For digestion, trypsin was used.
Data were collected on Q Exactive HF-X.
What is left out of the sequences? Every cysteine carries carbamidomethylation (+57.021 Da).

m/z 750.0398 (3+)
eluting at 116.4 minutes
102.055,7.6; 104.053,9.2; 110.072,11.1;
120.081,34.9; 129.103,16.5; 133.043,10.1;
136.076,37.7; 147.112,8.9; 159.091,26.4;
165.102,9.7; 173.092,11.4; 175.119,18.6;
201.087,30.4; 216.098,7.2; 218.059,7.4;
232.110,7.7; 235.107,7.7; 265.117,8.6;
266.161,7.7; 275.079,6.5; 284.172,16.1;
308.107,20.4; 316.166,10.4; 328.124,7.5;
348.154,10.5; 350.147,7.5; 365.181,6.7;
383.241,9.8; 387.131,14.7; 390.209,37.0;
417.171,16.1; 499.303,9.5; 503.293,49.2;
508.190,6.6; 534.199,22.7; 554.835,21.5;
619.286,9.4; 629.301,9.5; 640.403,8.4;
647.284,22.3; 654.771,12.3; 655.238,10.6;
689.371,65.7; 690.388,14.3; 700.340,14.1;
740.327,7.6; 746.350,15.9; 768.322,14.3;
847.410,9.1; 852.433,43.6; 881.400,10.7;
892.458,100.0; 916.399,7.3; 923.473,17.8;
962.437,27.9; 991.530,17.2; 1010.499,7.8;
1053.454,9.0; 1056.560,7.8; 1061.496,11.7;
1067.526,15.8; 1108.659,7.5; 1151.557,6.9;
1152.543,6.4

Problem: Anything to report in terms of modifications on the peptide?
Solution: No modifications to list.

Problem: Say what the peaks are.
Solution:
120.081 → imm. F
962.437 → y8
129.103 → y1-H2O
284.172 → y2
700.340 → y6
1061.496 → y9
110.072 → imm. H
383.241 → y3
629.301 → y5
104.053 → imm. M
847.410 → y7
147.112 → y1
640.403 → b6
1056.560 → b10
266.161 → y2-H2O

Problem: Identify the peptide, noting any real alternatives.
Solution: GKLDLLSNTNMVDFAMDVHK, secure, 99%
Looks chimeric with: CGGWGHLLGDEGSAYWISQR (3+, m/z 750.34): y1 175.119, b2 218.059, b3 275.079, y3 390.209, y4 503.293, b6 655.238, y5 689.371, b7 768.322, y6 852.433, b8 881.400, y7 923.473, y8 1010.499, b10 1053.454, y9 1067.526